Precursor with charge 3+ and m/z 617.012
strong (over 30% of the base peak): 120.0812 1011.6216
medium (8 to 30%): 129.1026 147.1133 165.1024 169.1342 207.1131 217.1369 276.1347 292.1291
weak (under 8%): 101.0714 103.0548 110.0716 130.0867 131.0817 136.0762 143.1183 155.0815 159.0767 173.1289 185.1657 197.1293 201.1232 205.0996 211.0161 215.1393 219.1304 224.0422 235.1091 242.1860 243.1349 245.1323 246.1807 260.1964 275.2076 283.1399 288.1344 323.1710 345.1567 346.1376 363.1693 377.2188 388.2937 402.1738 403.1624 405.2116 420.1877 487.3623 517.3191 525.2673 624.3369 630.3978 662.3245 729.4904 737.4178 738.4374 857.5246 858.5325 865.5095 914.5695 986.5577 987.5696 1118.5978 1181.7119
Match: ASFQSFGIPGQLEVIKK 0.99
PTMs: none
Calculated monoisotopic mass: 1848.0145 Da
Matched intensity: 73%
Bonds covered: 8 of 16
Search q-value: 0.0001
Source protein: Blue-light photoreceptor (pfyP, O34627)
Residues: 2-18
Organism: Bacillus subtilis
Peaks accounted for: 1011.62 (y9), 120.08 (imm. F), 292.13 (internal SFG), 207.11 (internal SF-CO), 129.10 (y1-H2O), 276.13 (internal FQ), 147.11 (y1), 624.34 (internal PGQLEV), 283.14 (internal PGQ), 914.57 (y8), 235.11 (internal SF), 288.13 (b3-H2O), 130.09 (y1-NH3), 275.21 (y2), 101.07 (imm. Q), 215.14 (internal LE-CO), 131.08 (a2), 159.08 (b2), 487.36 (y4), 405.21 (internal SFGI), 525.27 (internal PGQLE), 729.49 (y6), 388.29 (y3), 363.17 (internal SFQ), 345.16 (internal SFQ-H2O), 242.19 (internal IK), 420.19 (internal QSFG), 243.13 (internal LE), 155.08 (internal PG), 205.10 (internal FG)

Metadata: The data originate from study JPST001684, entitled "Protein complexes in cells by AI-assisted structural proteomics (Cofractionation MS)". The sample is from Bacillus subtilis subsp. subtilis str. 168. The sample: strain: 168. Digest: trypsin. Measurements were performed with Q Exactive as the instrument.